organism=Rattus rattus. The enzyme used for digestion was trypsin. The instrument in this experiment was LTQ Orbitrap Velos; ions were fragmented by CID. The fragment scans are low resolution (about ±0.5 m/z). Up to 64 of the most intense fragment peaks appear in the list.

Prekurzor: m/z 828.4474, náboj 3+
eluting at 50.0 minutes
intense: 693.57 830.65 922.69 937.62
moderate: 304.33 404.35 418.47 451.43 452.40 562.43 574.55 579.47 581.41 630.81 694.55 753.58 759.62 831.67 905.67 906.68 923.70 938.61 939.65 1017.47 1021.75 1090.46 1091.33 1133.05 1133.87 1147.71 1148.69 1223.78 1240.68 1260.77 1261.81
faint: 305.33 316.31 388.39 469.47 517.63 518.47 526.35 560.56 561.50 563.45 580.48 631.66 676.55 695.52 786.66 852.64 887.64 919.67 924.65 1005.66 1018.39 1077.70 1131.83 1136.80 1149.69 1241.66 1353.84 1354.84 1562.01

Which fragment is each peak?
451.43 y1, 561.50 y2-H2O, 562.43 y2-NH3, 579.47 y2, 580.48 y2 iso1, 581.41 b2, 693.57 y3, 830.65 y12++, 905.67 y5-NH3, 906.68 y5-NH3 iso1, 919.67 b5-H2O, 922.69 y5, 923.70 y5 iso1, 937.62 b5, 938.61 b5 iso1, 1021.75 y6, 1136.80 y7, 1147.71 b7, 1148.69 b7 iso1, 1223.78 y8, 1260.77 b8, 1261.81 b8 iso1, 1562.01 b11

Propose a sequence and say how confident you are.
1. [iTRAQ8plex]-M[Oxidation]ELENPILSDVTQNQK[iTRAQ8plex] (99%)

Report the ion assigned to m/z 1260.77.
That peak, m/z 1260.77, is b8: the first 8 residues (MELENPIL), charge 1+.